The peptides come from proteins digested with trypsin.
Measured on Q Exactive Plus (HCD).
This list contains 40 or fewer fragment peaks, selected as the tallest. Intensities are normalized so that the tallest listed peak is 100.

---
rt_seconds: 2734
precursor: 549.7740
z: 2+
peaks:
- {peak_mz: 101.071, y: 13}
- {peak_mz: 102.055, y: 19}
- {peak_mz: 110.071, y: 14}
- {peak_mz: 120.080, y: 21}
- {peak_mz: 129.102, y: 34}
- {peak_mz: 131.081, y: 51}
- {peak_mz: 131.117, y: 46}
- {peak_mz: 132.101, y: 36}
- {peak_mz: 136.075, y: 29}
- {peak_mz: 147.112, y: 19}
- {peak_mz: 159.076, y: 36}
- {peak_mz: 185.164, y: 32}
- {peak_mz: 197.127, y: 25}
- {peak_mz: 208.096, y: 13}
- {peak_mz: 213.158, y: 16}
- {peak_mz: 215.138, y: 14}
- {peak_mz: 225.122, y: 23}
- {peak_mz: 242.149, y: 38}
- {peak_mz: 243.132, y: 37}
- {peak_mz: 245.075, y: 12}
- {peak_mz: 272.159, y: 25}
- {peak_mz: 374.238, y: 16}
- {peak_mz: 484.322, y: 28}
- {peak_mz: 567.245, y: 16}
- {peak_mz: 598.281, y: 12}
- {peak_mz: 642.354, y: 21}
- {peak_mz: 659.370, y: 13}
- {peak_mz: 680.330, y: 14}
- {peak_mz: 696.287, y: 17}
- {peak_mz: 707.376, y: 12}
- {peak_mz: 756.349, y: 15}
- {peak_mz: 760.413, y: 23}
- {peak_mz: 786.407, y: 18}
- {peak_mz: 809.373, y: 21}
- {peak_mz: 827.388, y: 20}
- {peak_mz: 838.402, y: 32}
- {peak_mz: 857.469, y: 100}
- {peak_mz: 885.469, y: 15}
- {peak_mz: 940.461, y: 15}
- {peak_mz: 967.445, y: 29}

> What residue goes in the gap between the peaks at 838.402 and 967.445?
gap=129.043; residue=glutamate (E); residue mass=129.043

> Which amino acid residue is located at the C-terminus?
Leucine or isoleucine [L/I].

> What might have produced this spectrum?
SALAGHSVDEI
Match confidence: near certain, 99%

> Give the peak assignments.
| m/z | ion |
|---|---|
| 131.081 | a2 |
| 242.149 | internal-LAG |
| 243.132 | y2-H2O |
| 132.101 | y1 |
| 159.076 | b2 |
| 838.402 | b9 |
| 967.445 | b10 |
| 272.159 | b3 |
| 809.373 | y8-H2O |
| 827.388 | y8 |
| 102.055 | imm(E) |
| 940.461 | y9 |
| 756.349 | y7 |
| 110.071 | imm(H) |

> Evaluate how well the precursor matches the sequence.
Since the calculated m/z is 549.7749, the error works out to -1.7 ppm.

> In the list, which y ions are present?
y1, y7, y8 and y9.

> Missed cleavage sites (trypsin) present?
None were missed.